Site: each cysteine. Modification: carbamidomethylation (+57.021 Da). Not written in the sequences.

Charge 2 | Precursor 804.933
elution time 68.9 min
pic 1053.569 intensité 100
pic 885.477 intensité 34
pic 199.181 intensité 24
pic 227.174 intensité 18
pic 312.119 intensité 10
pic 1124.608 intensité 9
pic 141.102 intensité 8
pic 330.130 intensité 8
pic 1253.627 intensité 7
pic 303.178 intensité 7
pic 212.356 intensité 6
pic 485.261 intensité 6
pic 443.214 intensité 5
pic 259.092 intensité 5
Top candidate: LIEEAPAPGLSVEQR - high, 90%
Modified residues: none
Theoretical neutral mass: 1607.8519 Da
Explained intensity: 91%
Neutral mass: 1607.851 Da
Stretches of unproven order: P6-A7, P8-E13, Q14-R15
Identified fragments: 199.181: a2 | 227.174: b2 | 259.092: internal-EE | 303.178: y2 | 312.119: internal-EEA-H2O | 330.130: internal-EEA | 443.214: internal-IEEA | 485.261: b4 | 885.477: y8 | 1053.569: y10 | 1124.608: y11

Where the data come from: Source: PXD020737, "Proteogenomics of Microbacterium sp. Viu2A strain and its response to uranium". In terms of species, the sample is from Microbacterium sp. Conditions of this sample: strain: Viu2A. The enzyme used for digestion was trypsin. MS/MS acquired on Q Exactive HF.